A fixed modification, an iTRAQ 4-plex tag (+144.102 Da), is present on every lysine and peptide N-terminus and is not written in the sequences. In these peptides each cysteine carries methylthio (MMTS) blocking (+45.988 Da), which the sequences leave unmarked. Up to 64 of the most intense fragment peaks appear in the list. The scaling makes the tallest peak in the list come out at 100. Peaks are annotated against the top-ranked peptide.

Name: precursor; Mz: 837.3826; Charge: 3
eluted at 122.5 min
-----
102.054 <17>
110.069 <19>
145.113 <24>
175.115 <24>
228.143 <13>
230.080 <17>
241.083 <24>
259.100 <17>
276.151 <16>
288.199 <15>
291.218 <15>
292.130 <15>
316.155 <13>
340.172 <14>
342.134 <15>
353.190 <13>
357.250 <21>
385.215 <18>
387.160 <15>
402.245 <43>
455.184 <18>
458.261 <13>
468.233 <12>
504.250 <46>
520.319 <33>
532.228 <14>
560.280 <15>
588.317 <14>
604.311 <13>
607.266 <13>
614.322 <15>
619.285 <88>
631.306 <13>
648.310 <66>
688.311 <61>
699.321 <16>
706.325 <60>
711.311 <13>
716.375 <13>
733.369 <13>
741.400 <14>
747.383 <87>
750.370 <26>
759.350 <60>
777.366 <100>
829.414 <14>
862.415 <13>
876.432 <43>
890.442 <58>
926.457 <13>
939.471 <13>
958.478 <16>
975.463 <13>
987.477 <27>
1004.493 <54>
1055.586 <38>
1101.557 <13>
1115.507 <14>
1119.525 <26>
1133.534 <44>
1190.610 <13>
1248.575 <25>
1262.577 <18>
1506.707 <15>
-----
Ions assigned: y2 at 288.20; y3 at 402.25; y5 at 648.31; y6 at 747.38; y7 at 876.43; y9 at 1133.53; y10 at 1262.58; b1 at 276.15; b4 at 619.29; b5 at 706.33; b6 at 777.37; b7 at 890.44; b8 at 1004.49; b9 at 1119.53; b10 at 1248.58; y3-NH3 at 385.22; y9-H2O at 1115.51; b5-H2O at 688.31; b6-H2O at 759.35; b8-NH3 at 987.48; int. ND at 230.08; imm(E) at 102.05
Top hit: MLDDSALNDEEEQEVMDNLR (confidence 0.99)
Intensity explained: 57%
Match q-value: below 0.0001
Protein match: Phosphoenolpyruvate carboxylase (ppc, A0A2W1K3S2)
Position in protein: 168-187
Protein's organism: Acidithiobacillus ferrooxidans
Neutral mass: 2509.126 Da

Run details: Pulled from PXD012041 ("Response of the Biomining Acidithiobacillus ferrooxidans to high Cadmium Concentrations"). The sample was taken from Acidithiobacillus ferrooxidans ATCC 53993. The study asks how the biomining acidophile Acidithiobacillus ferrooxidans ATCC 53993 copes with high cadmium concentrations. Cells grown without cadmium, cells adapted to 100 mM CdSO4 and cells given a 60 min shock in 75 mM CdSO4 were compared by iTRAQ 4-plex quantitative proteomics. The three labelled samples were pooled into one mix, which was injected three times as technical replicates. Cleavage enzyme: trypsin. MS instrument: TripleTOF 5600.